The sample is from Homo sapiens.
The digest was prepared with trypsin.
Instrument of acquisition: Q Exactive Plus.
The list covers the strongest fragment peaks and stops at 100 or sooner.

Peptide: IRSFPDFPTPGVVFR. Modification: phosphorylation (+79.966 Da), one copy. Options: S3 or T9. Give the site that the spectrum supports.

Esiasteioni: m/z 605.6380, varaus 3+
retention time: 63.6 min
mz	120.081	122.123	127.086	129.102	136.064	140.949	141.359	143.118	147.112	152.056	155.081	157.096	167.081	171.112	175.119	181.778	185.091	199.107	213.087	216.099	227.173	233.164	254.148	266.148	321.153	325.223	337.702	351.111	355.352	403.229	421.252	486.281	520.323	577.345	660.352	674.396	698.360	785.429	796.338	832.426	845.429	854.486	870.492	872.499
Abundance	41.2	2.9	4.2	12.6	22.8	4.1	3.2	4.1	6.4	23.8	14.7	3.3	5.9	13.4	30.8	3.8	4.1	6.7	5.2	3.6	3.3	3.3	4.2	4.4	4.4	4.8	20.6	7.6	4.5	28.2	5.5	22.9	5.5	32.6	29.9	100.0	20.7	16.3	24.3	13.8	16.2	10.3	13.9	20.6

The modification resides on S3; written in full, IRS(ph)FPDFPTPGVVFR. A fit to b6 at 796.338 and y8 at 872.499 is obtained with S3 and not with T9.

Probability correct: 99%
Fragment ions: 175.119 is y1 | 421.252 is y3 | 520.323 is y4 | 577.345 is y5 | 674.396 is y6 | 337.702 is y6 2+ | 872.499 is y8 | 796.338 is b6 | 854.486 is y8-H2O | 127.086 is b2-NH3 2+ | 486.281 is b4-H3PO4 | 698.360 is b6-H3PO4 | 845.429 is b7-H3PO4 | 129.102 is int GV-CO | 155.081 is int PG | 157.096 is int GV | 171.112 is int PT-CO | 185.091 is int PD-CO | 199.107 is int PT | 213.087 is int PD | 254.148 is int PGV | 120.081 is F immonium